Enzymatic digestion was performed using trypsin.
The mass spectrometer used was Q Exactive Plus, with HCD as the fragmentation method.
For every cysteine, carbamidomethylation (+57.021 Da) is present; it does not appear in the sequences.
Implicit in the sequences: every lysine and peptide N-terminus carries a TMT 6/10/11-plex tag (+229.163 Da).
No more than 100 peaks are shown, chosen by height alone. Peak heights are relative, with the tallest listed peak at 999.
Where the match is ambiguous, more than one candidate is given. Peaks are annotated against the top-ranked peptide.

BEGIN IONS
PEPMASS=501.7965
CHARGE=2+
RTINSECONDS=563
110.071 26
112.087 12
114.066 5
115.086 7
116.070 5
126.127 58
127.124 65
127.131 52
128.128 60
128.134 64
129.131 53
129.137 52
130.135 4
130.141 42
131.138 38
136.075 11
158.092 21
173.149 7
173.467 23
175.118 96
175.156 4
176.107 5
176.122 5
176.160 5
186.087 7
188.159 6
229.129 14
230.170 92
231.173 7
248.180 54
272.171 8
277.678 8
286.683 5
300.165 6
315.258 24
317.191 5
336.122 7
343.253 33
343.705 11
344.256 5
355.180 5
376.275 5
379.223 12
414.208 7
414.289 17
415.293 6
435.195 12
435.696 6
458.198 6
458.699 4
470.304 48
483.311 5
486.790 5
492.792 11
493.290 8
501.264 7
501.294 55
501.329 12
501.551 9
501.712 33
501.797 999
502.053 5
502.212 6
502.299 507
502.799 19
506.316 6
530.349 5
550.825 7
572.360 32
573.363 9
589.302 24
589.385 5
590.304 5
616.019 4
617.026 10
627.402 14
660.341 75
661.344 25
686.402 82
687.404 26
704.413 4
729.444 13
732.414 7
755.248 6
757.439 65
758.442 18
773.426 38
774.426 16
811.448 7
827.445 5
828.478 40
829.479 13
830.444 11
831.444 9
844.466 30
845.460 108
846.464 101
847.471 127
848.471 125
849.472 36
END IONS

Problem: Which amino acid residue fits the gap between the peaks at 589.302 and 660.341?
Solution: Gap: 71.039 | Match: alanine (A) | Residue mass: 71.037

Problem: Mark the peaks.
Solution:
m/z 175.118: y(1)+ +R
m/z 317.191: y(3)+ +AA
m/z 589.302: y(6)+ +SAN
m/z 660.341: y(7)+ +A
m/z 343.253: b(1)+ +L
m/z 414.289: b(2)+ +A
m/z 572.360: b(4)+ +SA
m/z 686.402: b(5)+ +N
m/z 757.439: b(6)+ +A
m/z 828.478: b(7)+ +A
m/z 158.092: y(1)-NH3+
m/z 229.129: y(2)-NH3+
m/z 300.165: y(3)-NH3+
m/z 414.208: y(4)-NH3+
m/z 483.311: b(3)-H2O+
m/z 811.448: b(7)-NH3+
m/z 315.258: a(1)+
m/z 729.444: a(6)+
m/z 492.792: precursor-H2O++
m/z 501.797: precursor++
m/z 112.087: immonium R-NH3
m/z 230.170: intact tag
m/z 126.127: reporter ion
m/z 127.124: reporter ion
m/z 127.131: reporter ion
m/z 128.128: reporter ion
m/z 128.134: reporter ion
m/z 129.131: reporter ion
m/z 129.137: reporter ion
m/z 130.135: reporter ion
m/z 130.141: reporter ion
m/z 131.138: reporter ion
m/z 176.122: y(1)+ isotope
m/z 231.173: intact tag isotope
m/z 344.256: b(1)+ isotope
m/z 415.293: b(2)+ isotope
m/z 493.290: precursor-H2O++ isotope
m/z 502.299: precursor++ isotope
m/z 502.799: precursor++ 2nd isotope
m/z 573.363: b(4)+ isotope
m/z 590.304: y(6)+ isotope
m/z 661.344: y(7)+ isotope
m/z 687.404: b(5)+ isotope
m/z 758.442: b(6)+ isotope
m/z 829.479: b(7)+ isotope

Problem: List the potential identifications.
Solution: LASANAAR
Est. probability: 0.99

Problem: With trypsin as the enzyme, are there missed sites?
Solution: No site was missed.

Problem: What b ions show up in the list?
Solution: b1, b2, b4, b5, b6 and b7.

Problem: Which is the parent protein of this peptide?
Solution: Nucleoporin NUP159 (NUP159, G0SBS8, Chaetomium thermophilum), residues 1310 to 1317.

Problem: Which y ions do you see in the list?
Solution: y1, y3, y6 and y7.